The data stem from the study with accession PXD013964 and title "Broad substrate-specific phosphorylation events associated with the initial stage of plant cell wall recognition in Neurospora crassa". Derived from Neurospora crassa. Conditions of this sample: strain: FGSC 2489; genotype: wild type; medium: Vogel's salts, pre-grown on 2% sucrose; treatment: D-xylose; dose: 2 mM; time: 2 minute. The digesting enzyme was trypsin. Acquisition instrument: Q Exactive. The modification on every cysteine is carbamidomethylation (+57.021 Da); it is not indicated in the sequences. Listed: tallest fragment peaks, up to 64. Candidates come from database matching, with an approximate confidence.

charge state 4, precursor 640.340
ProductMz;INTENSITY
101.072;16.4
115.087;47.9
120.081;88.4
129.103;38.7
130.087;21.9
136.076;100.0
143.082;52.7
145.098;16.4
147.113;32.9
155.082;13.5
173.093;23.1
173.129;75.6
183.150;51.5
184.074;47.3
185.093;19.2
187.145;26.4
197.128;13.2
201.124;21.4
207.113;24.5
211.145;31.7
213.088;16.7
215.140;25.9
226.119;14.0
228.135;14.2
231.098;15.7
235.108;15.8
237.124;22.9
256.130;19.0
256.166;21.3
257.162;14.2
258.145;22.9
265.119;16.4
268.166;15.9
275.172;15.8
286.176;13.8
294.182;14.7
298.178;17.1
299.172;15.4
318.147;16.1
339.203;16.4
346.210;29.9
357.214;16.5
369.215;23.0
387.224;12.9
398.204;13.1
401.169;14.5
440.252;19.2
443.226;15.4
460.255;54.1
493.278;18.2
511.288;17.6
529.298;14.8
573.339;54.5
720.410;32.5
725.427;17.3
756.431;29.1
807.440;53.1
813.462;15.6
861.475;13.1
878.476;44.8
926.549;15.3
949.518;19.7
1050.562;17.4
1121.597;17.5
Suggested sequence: AALTTALTISTETYATAASFLNAQK (very strong)
Modified residues: none
Formula: C113H184N28O39
Backbone bonds with an ion: 15 of 24
Source protein: CAP20-virulence factor (NCU03370, V5IN93)
Position in protein: 153-177
Protein's organism: Neurospora crassa
Observed mass: 2557.331 Da
Interpreted peaks: 147.113 y1, 275.172 y2, 346.210 y3, 460.255 y4, 573.339 y5, 720.410 y6, 807.440 y7, 878.476 y8, 949.518 y9, 1050.562 y10, 1121.597 y11, 143.082 b2, 256.166 b3, 357.214 b4, 529.298 b6, 129.103 y1-H2O, 130.087 y1-NH3, 257.162 y2-H2O, 258.145 y2-NH3, 443.226 y4-NH3, 339.203 b4-H2O, 440.252 b5-H2O, 511.288 b6-H2O, 725.427 b8-H2O, 115.087 a2, 145.098 TA-CO internal, 155.082 TA-H2O internal, 173.093 TA internal, 173.129 IS-CO internal, 187.145 LT-CO internal, 197.128 LT-H2O internal, 201.124 IS internal, 207.113 YA-CO internal, 213.088 TE-H2O internal, 215.140 LT internal, 228.135 LN internal, 231.098 TE internal, 235.108 YA internal, 237.124 TY-CO internal, 265.119 TY internal, 268.166 ALT-H2O internal, 286.176 ALT internal, 299.172 LNA internal, 387.224 ALTT internal, 101.072 imm(Q), 120.081 imm(F), 136.076 imm(Y)